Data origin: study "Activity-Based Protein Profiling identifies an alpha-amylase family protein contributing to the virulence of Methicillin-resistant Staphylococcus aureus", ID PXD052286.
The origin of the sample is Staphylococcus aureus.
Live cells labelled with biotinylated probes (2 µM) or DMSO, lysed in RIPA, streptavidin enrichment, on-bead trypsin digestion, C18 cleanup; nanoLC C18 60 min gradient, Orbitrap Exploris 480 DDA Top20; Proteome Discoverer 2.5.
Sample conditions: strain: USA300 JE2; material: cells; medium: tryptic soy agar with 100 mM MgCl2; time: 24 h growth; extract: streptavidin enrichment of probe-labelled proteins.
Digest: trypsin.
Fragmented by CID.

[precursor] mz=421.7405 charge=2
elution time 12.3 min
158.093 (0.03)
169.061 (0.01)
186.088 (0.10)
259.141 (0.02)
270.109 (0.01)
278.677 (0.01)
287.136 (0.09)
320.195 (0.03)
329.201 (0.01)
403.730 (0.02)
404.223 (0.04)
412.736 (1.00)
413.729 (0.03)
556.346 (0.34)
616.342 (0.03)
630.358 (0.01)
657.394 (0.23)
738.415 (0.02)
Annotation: a2 158.093; b2-NH3 169.061; b2 186.088; a3 259.141; b3-NH3 270.109; y6++ 278.677; b3 287.136; y7-H2O++ 320.195; y7++ 329.201; prec-H2O++ 412.736; y6 556.346; y7 657.394
Peptide: NATPGGVVK, 90%
Mods: none
Formula: C36H63N11O12
Bond coverage: 2 of 8
Neutral mass: 841.466 Da